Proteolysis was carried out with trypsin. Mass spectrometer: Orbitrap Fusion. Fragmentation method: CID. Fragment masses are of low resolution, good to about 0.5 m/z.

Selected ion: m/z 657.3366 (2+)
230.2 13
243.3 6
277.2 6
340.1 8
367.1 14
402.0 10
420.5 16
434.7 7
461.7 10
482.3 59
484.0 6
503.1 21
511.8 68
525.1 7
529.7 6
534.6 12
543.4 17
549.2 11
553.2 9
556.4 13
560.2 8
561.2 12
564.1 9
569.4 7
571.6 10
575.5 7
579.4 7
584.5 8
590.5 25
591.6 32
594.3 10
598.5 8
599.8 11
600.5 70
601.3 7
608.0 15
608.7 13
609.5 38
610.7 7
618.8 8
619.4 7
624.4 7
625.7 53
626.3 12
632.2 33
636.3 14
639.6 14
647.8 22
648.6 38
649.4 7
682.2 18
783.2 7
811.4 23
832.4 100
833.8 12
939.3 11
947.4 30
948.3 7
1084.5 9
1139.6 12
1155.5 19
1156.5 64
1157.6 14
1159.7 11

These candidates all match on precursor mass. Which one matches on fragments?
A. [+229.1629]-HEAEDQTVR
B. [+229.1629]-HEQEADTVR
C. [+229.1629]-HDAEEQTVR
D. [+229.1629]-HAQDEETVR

[+229.1629]-HDAEEQTVR, listed as C.

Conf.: 99%
Annotation:
503.1  y4
632.2  y5
832.4  y7
947.4  y8
367.1  b1
482.3  b2
553.2  b3
682.2  b4
811.4  b5
939.3  b6
1139.6  b8
243.3  y4-H2O(2+)
525.1  a3
648.6  parent-H2O(2+)
948.3  y8+i